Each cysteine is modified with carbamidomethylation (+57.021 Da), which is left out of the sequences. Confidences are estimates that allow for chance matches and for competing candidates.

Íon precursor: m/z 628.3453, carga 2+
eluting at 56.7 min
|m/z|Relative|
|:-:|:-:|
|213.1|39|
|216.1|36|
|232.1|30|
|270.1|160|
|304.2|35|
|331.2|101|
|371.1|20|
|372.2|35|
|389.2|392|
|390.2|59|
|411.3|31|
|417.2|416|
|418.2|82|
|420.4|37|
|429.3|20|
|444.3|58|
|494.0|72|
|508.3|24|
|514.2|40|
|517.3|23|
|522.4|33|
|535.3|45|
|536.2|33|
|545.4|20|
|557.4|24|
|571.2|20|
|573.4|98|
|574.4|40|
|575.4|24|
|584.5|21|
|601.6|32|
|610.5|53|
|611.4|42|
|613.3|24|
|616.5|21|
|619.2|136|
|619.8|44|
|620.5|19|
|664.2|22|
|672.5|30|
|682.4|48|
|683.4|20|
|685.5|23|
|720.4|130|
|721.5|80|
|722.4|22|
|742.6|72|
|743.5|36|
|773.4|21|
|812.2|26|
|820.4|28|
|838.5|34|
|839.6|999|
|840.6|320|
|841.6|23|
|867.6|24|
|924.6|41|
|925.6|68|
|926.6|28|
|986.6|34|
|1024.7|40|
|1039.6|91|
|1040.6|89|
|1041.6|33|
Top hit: GPDFPGGALIVGR (prob. 0.99)
Elemental formula: C57H90N16O16
Theoretical neutral mass: 1254.6721 Da
Share of listed intensity explained: 64%
Observed mass: 1254.676 Da
Annotation: 232.1 -> y2 | 331.2 -> y3 | 444.3 -> y4 | 557.4 -> y5 | 685.5 -> y7 | 742.6 -> y8 | 839.6 -> y9 | 986.6 -> y10 | 270.1 -> b3 | 417.2 -> b4 | 514.2 -> b5 | 571.2 -> b6 | 925.6 -> b10 | 1024.7 -> b11 | 389.2 -> a4 | 619.2 -> parent-18^2 | 418.2 -> b4 13C | 743.5 -> y8 13C | 840.6 -> y9 13C | 926.6 -> b10 13C

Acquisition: Sample origin: Cutibacterium granulosum DSM 20700. Proteins were subjected to digestion with trypsin. Precursors were fragmented using CID; instrument: Orbitrap Fusion Lumos. Fragment masses are of low resolution, good to about 0.5 m/z.